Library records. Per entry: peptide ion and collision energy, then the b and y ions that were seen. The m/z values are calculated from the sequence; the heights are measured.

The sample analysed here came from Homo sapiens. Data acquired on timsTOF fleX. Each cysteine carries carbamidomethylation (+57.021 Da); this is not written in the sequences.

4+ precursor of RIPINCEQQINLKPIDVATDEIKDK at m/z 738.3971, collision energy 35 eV
747.39 10 y6
848.44 9 y7
849.97 63 y15++
883.45 38 b7
906.51 60 y16++
909.51 42 b15++
919.47 74 y8
967.02 100 b16++
970.54 52 y17++
1011.50 50 b8
1016.55 63 b17++
1018.54 31 y9
1034.57 61 y18++
1052.07 39 b18++
1099.09 46 y19++
1139.56 25 b9
1281.17 21 b22++
1397.74 21 y24++

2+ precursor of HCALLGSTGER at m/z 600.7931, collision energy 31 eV
549.26 28 y5
832.45 57 y8
840.40 4 b8
897.42 5 b9
903.49 46 y9
1026.47 17 b10
1063.52 100 y10

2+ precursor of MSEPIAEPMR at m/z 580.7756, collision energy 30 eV
532.25 55 y4
603.29 100 y5
942.47 16 y8
986.43 61 b9
1029.50 75 y9

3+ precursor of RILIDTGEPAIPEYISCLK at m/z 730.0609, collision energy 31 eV
789.40 72 y14++
898.50 26 b8
912.45 30 y7
1009.50 100 y8
1016.54 27 y18++
1066.59 21 b10
1179.67 11 b11
1193.62 61 y10

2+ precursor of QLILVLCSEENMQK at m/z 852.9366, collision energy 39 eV
778.34 100 y6
840.50 35 b7
865.37 26 y7
1025.40 75 y8
1138.49 59 y9

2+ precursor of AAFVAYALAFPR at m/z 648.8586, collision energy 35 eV
837.46 30 y7
908.50 32 y8
1007.57 100 y9
1025.55 30 b10
1154.64 7 y10

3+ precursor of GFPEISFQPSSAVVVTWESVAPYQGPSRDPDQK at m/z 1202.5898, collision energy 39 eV
906.44 61 b8
980.46 100 y17++
1080.52 9 y19++
1215.11 80 y22++
1350.67 78 y25++
1446.73 23 b14

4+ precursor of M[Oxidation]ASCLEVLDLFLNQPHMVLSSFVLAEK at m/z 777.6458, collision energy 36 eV
793.42 27 y14++
850.45 63 y15++
880.48 13 y8
906.99 34 y16++
920.42 71 b8
980.52 100 y17++
993.56 11 y9
1035.45 46 b9
1037.06 70 y18++
1094.58 61 y19++
1200.65 32 y21++

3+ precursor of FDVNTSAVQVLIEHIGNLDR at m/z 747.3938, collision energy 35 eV
735.33 41 b7
833.94 34 b15++
882.98 41 y16++
940.01 99 y17++
953.48 21 y8
989.54 100 y18++
1047.05 50 y19++
1066.56 56 y9
1179.65 31 y10
1278.72 40 y11

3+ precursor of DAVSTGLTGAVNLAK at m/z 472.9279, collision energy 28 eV
474.22 96 b5
531.24 43 b6
644.33 80 b7
773.45 20 y8
873.43 44 b10
886.54 17 y9
943.56 100 y10
1131.64 31 y12

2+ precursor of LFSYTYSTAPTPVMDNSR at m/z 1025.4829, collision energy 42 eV
775.37 45 b6
818.38 10 y7
862.40 38 b7
919.43 12 y8
963.45 31 b8
1016.48 100 y9
1034.48 66 b9
1087.52 11 y10
1188.57 33 y11